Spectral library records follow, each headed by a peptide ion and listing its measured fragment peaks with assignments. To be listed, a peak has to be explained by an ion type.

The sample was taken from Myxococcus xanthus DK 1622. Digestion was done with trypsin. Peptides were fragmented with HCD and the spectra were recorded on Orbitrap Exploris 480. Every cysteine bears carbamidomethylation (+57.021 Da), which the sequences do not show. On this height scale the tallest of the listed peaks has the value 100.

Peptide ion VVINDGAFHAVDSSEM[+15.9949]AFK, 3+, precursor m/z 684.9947
294.181	10	y2
312.227	5	b3
343.161	4	int. IND
358.135	5	int. NDGA
365.218	4	y3
512.250	5	y4
619.280	11	y11++
692.812	6	y12++
724.842	8	y14-CH4SO++
728.325	5	y6
756.844	25	y14++
782.353	9	y15-CH4SO++
814.357	26	y15++
839.378	20	y16-CH4SO++
862.381	4	y16-H2O++
862.867	10	y16-NH3++
866.388	5	y8-CH4SO
871.380	62	y16++
895.922	43	y17-CH4SO++
918.921	6	y17-H2O++
919.413	11	y17-NH3++
927.921	100	y17++
930.386	14	y8
945.450	5	y18-CH4SO++
965.457	4	y9-CH4SO
977.452	14	y18++
1029.458	11	y9
1100.494	21	y10
1173.552	6	y11-CH4SO
1237.555	12	y11
1384.624	5	y12
Posterior probability: 99%

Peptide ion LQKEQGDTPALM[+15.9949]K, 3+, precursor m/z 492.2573
288.165	68	y5++
294.146	24	y2
400.201	35	b7++
478.275	22	y4
511.322	30	y5-CH4SO
575.321	100	y5
617.312	41	y11++
649.338	27	y12-CH4SO++
681.341	29	y12++
Posterior probability: 99%

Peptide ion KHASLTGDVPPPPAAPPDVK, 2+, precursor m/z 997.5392
266.162	7	b2
296.136	5	int. HAS
337.199	6	b3
409.213	6	int. DVPP
424.231	5	b4
458.266	6	y4
519.304	4	b5-H2O
537.312	11	b5
555.315	78	y5
620.354	4	b6-H2O
626.355	11	y6
638.368	10	b6
720.392	4	b15++
810.412	23	b8
874.966	11	b18++
881.489	5	a9
891.486	19	y9
909.477	76	b9
924.493	5	b19++
924.997	8	y19-NH3++
933.500	12	y19++
988.546	24	y10
1006.552	11	b10
1085.599	100	y11
1103.590	7	b11
1184.677	18	y12
1200.657	5	b12
1356.730	10	y14
1368.740	4	b14
1439.765	48	b15
1457.793	9	y15
1657.889	7	y17
1728.953	10	y18
Posterior probability: 99%

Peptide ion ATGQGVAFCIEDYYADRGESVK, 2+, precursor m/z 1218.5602
287.135	10	int. TGQ
333.213	25	y3
358.175	17	b4
415.195	10	b5
486.265	22	a6
496.252	34	b6-H2O
514.262	33	b6
519.281	11	y5
557.302	10	a7
567.291	24	b7-H2O
585.303	26	b7
675.378	69	y6
714.354	20	b8-H2O
715.348	10	b8-NH3
732.368	20	b8
790.406	16	y7
861.444	26	y8
874.391	9	b9-H2O
892.398	18	b9
926.422	15	y15++
961.936	23	y16++
962.435	34	y16++ iso1
1005.495	9	b10
1011.463	10	y17++
1024.516	29	y9
1039.981	25	y18++
1040.474	41	y18++ iso1
1095.498	10	y19-NH3++
1104.018	10	y19++
1132.532	37	y20++
1137.004	12	b21-NH3++
1170.539	10	y10-NH3
1183.049	10	y21++
1187.572	95	y10
1209.558	52	p-H2O++
1210.053	100	p-NH3++
1249.539	25	b12
1302.594	45	y11
1413.654	8	y12-H2O
1431.639	54	y12
1544.727	36	y13
1704.764	75	y14
1761.732	12	b16
1851.822	75	y15
1905.826	11	y16-NH3
1922.873	88	y16
2078.943	17	y18
Posterior probability: 99%

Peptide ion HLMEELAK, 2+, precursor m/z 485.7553
251.150	100	b2
261.091	8	int. ME
331.234	17	y3
364.183	13	b3-H2O
382.193	11	b3
390.135	15	int. MEE
460.278	11	y4
503.219	11	int. LMEE
589.321	16	y5
612.282	6	a5
640.275	48	b5
720.359	87	y6
753.365	39	b6
806.380	7	b7-H2O
824.396	20	b7
833.444	64	y7
Posterior probability: 99%